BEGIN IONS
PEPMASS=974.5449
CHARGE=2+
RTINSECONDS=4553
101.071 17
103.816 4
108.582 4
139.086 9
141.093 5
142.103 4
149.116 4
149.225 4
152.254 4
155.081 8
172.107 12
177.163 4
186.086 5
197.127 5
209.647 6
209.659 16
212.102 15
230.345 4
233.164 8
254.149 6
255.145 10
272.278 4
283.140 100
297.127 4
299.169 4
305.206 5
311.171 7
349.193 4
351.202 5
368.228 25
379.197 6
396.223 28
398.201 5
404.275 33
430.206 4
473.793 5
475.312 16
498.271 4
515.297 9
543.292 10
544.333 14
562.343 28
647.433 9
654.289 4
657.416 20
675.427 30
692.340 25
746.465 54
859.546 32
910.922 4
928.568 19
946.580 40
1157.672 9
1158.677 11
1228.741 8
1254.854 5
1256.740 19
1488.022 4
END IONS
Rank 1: (itraq8)-VASIALSPNVPGQIFM - 0.99
PTMs: an iTRAQ 8-plex tag on the N-terminus; Elemental formula: C82[13C]7H146N21[15N]O24S; Matched intensity: 74%; Specificity: one end was not made by the enzyme
Peak annotations: Imm-Q (101.071) | internal PG (155.081) | internal GQ (186.086) | internal VP (197.127) | internal PN (212.102) | internal VPG (254.149) | internal PGQ (283.140) | y(2) (297.127) | internal GQI (299.169) | internal PNV (311.171) | internal PGQI (396.223) | internal SPNV (398.201) | b(1) (404.275) | b(2) (475.312) | b(3)-H2O (544.333) | b(3) (562.343) | a(4) (647.433) | b(4)-H2O (657.416) | b(4) (675.427) | y(6) (692.340) | b(5) (746.465) | b(6) (859.546) | b(7)-H2O (928.568) | b(7) (946.580) | b(9) (1157.672) | b(9) M+1 (1158.677) | a(10) (1228.741) | b(10) (1256.740)

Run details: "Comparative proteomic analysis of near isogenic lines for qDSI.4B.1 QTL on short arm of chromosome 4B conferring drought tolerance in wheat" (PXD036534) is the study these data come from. Source species: Triticum aestivum. Experimental condition: strain: near-isogenic line pair qDSI.4B.1-8; material: flag leaf; time: 7 days after anthesis; fraction: 8. Proteins were subjected to digestion with trypsin. Data were collected on Q Exactive HF.